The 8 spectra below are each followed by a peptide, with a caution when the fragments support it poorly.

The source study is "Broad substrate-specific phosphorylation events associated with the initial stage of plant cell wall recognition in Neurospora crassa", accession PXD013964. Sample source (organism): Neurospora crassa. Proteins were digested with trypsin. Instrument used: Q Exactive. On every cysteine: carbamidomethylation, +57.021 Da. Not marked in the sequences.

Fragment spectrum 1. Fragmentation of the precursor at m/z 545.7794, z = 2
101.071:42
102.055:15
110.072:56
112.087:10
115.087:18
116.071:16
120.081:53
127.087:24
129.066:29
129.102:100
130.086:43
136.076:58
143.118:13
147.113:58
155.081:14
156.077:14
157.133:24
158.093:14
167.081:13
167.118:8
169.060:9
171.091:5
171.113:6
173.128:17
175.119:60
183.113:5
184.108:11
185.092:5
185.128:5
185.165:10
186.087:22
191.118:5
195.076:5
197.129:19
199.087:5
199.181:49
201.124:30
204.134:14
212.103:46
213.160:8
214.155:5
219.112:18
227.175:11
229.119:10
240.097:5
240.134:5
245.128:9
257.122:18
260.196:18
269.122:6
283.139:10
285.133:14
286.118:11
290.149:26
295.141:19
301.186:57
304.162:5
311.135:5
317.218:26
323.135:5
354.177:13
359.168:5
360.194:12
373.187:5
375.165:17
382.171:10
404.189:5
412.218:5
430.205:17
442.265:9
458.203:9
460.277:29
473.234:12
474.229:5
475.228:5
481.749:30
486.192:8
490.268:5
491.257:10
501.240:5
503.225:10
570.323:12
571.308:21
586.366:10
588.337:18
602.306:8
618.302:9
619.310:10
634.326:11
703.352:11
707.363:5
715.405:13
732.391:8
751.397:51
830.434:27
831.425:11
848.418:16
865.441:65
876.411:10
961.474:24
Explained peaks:
y1	147.113
y2	260.196
y3	317.218
y4	460.277
y5	588.337
y6	751.397
y7	865.441
y8^2	481.749
b2	129.066
b5	503.225
y1-18	129.102
y1-17	130.086
y4-18	442.265
y5-18	570.323
y5-17	571.308
y7-17	848.418
y8-17^2	473.234
b4-17	323.135
a2	101.071
a5	475.228
GPN internal	269.122
PNY internal	375.165
immonium Y	136.076
Candidates:
1. AGPNYQE[Methyl]GLK (probable)
Modified residues: methylation on E7 | Elemental formula: C48H75N13O16 | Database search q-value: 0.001

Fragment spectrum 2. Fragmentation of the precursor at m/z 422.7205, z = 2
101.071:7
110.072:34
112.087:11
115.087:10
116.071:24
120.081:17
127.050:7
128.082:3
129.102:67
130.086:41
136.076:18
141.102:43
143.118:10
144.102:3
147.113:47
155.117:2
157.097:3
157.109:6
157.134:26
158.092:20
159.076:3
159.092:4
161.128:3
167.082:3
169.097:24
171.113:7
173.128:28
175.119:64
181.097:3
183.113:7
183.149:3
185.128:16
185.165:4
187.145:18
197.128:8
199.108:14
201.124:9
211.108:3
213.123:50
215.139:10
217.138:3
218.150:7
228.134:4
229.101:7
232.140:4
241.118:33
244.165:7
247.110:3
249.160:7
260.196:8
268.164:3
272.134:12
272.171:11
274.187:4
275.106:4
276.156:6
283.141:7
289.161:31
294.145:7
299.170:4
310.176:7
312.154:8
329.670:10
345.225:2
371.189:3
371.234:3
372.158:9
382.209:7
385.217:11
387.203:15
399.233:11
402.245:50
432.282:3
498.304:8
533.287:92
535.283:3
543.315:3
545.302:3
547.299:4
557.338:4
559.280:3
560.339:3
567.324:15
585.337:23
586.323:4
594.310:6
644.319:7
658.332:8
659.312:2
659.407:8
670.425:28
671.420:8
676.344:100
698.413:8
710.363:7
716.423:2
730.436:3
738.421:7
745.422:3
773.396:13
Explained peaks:
y1	175.119
y2	232.140
y3	289.161
y4	402.245
y5	533.287
y6	676.344
y7	773.396
y7^2	387.203
b2	169.097
b3	312.154
y1-18	157.109
y1-17	158.092
y3-17	272.134
y4-17	385.217
y6-18	658.332
y6-17	659.312
y6-18^2	329.670
b3-18	294.145
a2	141.102
LGG internal	228.134
PE[Methyl]M internal	372.158
immonium R-17	112.087
Candidates:
1. APE[Methyl]MLGGR (probable)
Modified residues: methylation on E3 | Elemental formula: C35H61N11O11S | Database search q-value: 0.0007

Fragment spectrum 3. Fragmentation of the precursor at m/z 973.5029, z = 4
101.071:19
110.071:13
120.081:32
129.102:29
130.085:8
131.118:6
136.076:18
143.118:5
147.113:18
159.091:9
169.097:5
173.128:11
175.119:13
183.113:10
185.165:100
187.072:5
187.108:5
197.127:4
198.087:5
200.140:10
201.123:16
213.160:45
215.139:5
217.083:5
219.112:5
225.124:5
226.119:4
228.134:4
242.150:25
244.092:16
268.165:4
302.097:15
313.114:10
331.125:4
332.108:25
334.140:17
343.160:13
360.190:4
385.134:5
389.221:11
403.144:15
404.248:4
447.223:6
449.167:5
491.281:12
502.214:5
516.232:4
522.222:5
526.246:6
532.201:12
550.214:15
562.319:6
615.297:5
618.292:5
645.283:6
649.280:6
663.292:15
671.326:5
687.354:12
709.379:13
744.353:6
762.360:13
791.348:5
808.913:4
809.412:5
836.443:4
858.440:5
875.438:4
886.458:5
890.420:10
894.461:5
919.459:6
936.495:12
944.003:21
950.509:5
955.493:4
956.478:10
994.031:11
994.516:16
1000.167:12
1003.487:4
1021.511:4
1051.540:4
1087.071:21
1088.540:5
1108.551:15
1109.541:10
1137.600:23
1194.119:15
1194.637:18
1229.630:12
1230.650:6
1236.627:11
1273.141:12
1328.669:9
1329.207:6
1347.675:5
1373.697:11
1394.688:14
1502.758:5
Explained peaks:
y1	147.113
y4	404.248
y5	491.281
y6	562.319
y7	709.379
y9	936.495
y10	1051.540
y11	1108.551
y12	1236.627
y13	1373.697
y13^2	687.354
y15^2	808.913
y16^2	858.440
y18^2	950.509
y19^2	994.031
y21^2	1087.071
y22^2	1137.600
y23^2	1194.119
y24^2	1229.630
y25^2	1273.141
y27^2	1394.688
b2	213.160
b6	615.297
b7	762.360
b8	875.438
b9	1003.487
y1-18	129.102
y1-17	130.085
y26-17^2	1328.669
b5-18	526.246
b7-18	744.353
a2	185.165
VT-28 internal	173.128
VT-18 internal	183.113
LT-18 internal	197.127
VT internal	201.123
LT internal	215.139
AF internal	219.112
QV internal	228.134
LQ internal	242.150
DQ internal	244.092
DDA internal	302.097
TDD internal	332.108
QVD internal	343.160
TDDA internal	403.144
DAFL internal	447.223
immonium Q	101.071
immonium H	110.071
immonium F	120.081
y15^2 iso1	809.412
Candidates:
1. IVTDDAFLQVDQSALTGESLAVDKHKGDQVFASSAVK picked at isotope +1 (confident)
Modified residues: none | Elemental formula: C170H273N45O59 | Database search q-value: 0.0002

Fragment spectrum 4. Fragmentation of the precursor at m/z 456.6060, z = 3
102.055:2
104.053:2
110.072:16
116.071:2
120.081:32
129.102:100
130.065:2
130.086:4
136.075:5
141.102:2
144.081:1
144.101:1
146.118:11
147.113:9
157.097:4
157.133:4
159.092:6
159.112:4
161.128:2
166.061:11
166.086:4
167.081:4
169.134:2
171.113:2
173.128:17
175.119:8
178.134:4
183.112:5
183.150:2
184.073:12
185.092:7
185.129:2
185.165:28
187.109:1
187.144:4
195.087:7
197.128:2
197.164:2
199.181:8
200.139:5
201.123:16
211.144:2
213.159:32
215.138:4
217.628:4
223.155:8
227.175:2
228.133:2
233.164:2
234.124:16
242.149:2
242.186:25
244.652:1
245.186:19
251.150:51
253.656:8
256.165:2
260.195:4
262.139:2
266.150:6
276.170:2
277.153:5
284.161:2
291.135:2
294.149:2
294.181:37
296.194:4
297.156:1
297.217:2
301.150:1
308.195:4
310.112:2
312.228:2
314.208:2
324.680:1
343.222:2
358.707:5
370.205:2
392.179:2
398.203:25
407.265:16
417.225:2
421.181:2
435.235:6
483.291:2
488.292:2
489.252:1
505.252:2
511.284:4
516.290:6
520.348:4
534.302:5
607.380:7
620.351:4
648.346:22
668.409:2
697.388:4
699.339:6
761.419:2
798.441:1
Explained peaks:
y1	166.086
y2	294.181
y3	407.265
y4	520.348
y5	607.380
b2	251.150
b4	435.235
b5	534.302
b6	648.346
b6^2	324.680
y2-18	276.170
y2-17	277.153
b4-18	417.225
b5-18	516.290
a2	223.155
a6	620.351
PSV-18 internal	266.150
PSV internal	284.161
LSI-18 internal	296.194
SVN internal	301.150
LSI internal	314.208
PSVN internal	398.203
PSVNL internal	511.284
immonium H	110.072
immonium F	120.081
Candidates:
1. LHPSVNLSILKF (confident)
Modified residues: none | Elemental formula: C65H106N16O16 | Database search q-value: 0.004 | Termini: one end was not made by the enzyme

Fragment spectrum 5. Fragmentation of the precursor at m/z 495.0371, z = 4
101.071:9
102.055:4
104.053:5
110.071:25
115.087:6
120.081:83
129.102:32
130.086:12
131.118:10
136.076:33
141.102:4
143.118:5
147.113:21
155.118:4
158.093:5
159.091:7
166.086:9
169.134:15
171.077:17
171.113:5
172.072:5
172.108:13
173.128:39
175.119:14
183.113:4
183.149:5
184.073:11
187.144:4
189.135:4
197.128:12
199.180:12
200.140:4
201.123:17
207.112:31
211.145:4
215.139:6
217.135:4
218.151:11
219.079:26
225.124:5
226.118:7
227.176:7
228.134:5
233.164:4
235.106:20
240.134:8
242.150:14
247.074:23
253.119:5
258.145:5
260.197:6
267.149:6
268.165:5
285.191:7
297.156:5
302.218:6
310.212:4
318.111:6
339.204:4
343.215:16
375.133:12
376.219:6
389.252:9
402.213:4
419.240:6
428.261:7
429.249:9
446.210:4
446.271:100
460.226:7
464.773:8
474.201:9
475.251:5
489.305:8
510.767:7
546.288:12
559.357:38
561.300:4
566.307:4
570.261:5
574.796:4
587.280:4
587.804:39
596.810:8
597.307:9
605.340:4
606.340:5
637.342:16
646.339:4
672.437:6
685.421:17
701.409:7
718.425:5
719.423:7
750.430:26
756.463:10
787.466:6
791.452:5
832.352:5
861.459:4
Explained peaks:
y1	189.135
y2	302.218
y3	389.252
y4	446.271
y5	559.357
y6	672.437
b2	247.074
b3	318.111
b4	375.133
b5	474.201
b6	587.280
b9^2	475.251
b10^2	510.767
b11^2	546.288
b12^2	596.810
y1-17	172.108
y2-17	285.191
y4-18	428.261
y4-17	429.249
b12-18^2	587.804
a2	219.079
AGV internal	228.134
IGS-18 internal	240.134
IGS internal	258.145
immonium M	104.053
immonium H	110.071
b12^2 iso1	597.307
Candidates:
1. DMAGVLKPHAATLLIGSIR[Methyl] (likely)

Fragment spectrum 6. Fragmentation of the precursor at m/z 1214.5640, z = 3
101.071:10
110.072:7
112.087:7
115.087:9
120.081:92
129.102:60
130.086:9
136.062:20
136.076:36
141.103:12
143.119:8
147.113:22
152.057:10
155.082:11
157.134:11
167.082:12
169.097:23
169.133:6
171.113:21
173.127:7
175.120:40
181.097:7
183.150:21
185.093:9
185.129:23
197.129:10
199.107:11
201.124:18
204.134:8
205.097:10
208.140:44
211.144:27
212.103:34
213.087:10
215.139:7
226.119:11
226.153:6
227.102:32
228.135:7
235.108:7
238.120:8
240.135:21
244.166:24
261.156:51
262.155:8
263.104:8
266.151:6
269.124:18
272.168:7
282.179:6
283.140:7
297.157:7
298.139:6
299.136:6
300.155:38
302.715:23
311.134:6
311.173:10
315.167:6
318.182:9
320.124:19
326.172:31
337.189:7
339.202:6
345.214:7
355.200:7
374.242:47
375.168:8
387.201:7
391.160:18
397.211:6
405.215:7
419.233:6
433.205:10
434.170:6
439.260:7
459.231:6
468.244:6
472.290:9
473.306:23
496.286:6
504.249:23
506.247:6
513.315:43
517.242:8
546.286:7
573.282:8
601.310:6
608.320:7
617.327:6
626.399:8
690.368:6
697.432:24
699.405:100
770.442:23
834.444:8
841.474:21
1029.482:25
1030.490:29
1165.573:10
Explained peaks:
y1	147.113
y2	204.134
y3	261.156
y4	374.242
y5	473.306
y7	699.405
y8	770.442
y9	841.474
y12^2	608.320
b2	185.129
b3	300.155
b5	504.249
b6	617.327
y1-18	129.102
y1-17	130.086
a2	157.134
IGG internal	228.135
AAP internal	240.135
LSN-18 internal	297.157
APE internal	298.139
LSN internal	315.167
FGL internal	318.182
DFG internal	320.124
PEV internal	326.172
NIM[Oxidation] internal	375.168
ADFG internal	391.160
APEV internal	397.211
FGLS internal	405.215
DGNF internal	434.170
PNYAA internal	517.242
immonium F	120.081
immonium Y	136.076
Candidates:
1. IADFGLSNIM[Oxidation]TDGNFLKTSCGS[Phospho]PNYAAPEVIGGK picked at isotope +1 (likely)
2. IADFGLSNIM[Oxidation]TDGNFLKTS[Phospho]CGSPNYAAPEVIGGK picked at isotope +1 (unlikely)
3. IADFGLSNIM[Oxidation]TDGNFLKT[Phospho]SCGSPNYAAPEVIGGK picked at isotope +1 (unlikely)

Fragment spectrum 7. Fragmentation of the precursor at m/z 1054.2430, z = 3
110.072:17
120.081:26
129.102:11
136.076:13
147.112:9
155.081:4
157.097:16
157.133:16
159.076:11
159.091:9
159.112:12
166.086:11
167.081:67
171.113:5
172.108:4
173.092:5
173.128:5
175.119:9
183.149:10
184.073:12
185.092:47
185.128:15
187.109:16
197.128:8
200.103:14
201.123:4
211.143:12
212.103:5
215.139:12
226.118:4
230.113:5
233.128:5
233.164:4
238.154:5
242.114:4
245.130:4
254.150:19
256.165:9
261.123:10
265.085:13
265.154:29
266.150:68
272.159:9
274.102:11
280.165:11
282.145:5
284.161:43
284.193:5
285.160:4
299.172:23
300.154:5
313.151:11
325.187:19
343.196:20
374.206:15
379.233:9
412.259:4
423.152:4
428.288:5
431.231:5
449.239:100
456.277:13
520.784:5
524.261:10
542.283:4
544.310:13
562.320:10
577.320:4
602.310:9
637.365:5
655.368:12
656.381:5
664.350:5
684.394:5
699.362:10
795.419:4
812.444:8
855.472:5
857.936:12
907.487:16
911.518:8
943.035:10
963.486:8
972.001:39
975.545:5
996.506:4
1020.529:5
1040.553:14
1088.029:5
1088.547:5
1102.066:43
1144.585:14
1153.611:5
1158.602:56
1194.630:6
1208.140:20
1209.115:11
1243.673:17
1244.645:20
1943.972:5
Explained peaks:
y1	166.086
y2	265.154
y4	449.239
y5	562.320
b2	185.128
b3	272.159
b4	343.196
b5	456.277
b7	655.368
b17^2	857.936
b18^2	907.487
b19^2	972.001
b20^2	1020.529
b21^2	1102.066
b22^2	1158.602
b23^2	1208.140
b24^2	1243.673
y4-18	431.231
y5-18	544.310
y23-18^2	1244.645
b3-18	254.150
b4-18	325.187
b7-18	637.365
b19-17^2	963.486
a2	157.133
a5	428.288
PS-28 internal	157.097
SA internal	159.076
VS-28 internal	159.112
PS-18 internal	167.081
VA internal	171.113
QA-28 internal	172.108
LS-28 internal	173.128
LP-28 internal	183.149
PS internal	185.092
VS internal	187.109
QA internal	200.103
LS internal	201.123
LP internal	211.143
PY-28 internal	233.128
AIA internal	256.165
PY internal	261.123
PSV-18 internal	266.150
PSV internal	284.161
PYL internal	374.206
immonium H	110.072
immonium F	120.081
immonium Y	136.076
Candidates:
1. ALSAIQAIAQHSEVSAHVEPYLVALLPSVF (confident)
Modified residues: none | Elemental formula: C146H230N36O42 | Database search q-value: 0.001 | Termini: one end was not made by the enzyme

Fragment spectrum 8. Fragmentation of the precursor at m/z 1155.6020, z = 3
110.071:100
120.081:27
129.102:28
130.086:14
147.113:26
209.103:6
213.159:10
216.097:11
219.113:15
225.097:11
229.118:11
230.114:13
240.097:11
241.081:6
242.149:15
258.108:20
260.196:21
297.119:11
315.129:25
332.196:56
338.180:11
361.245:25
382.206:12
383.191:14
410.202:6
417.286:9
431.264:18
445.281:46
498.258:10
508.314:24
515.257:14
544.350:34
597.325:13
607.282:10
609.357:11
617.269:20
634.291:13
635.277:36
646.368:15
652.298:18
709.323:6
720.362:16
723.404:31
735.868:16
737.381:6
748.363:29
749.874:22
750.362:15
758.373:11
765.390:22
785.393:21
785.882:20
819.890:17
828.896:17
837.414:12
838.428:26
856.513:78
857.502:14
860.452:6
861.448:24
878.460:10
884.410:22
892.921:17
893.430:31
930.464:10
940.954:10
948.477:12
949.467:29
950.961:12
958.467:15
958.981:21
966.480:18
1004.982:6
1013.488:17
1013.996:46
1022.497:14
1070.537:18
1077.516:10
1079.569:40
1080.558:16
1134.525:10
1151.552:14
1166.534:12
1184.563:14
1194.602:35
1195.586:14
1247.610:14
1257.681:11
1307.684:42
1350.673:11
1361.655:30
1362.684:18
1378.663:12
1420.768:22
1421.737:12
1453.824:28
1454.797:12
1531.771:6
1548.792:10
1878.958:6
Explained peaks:
y1	147.113
y2	260.196
y3	361.245
y4	508.314
y5	609.357
y6	723.404
y7	838.428
y8	966.480
y9	1079.569
y10	1194.602
y11	1307.684
y12	1420.768
b2	258.108
b3	315.129
b6	652.298
b7	765.390
b7^2	383.191
b8	878.460
b11	1151.552
b14^2	758.373
b16^2	837.414
b18^2	958.467
b19^2	1022.497
y1-18	129.102
y1-17	130.086
y8-17	949.467
y13-17	1531.771
b2-18	240.097
b2-17	241.081
b3-18	297.119
b4-18	410.202
b6-18	634.291
b6-17	635.277
b7-17	748.363
b8-18	860.452
b8-17	861.448
b9-17	948.477
b10-17	1077.516
b11-17	1134.525
b12-17	1247.610
b13-17	1361.655
b14-17^2	749.874
b15-17^2	785.393
b16-17^2	828.896
b17-18^2	892.921
b17-17^2	893.430
b19-18^2	1013.488
b19-17^2	1013.996
b20-17^2	1070.537
b25-17^2	1362.684
a2	230.114
HA internal	209.103
NT internal	216.097
SH internal	225.097
LD internal	229.118
LQ internal	242.149
ISH internal	338.180
immonium H	110.071
immonium F	120.081
Candidates:
1. QEGISHLLSEGLNHASELQILDLQDNTFTLK picked at isotope +1 (probable)
2. QEGISHLLSEGLNHASELQ[Deamidated]ILDLQDNTFTLK (unlikely)
Modified residues: none | Elemental formula: C151H243N41O52 | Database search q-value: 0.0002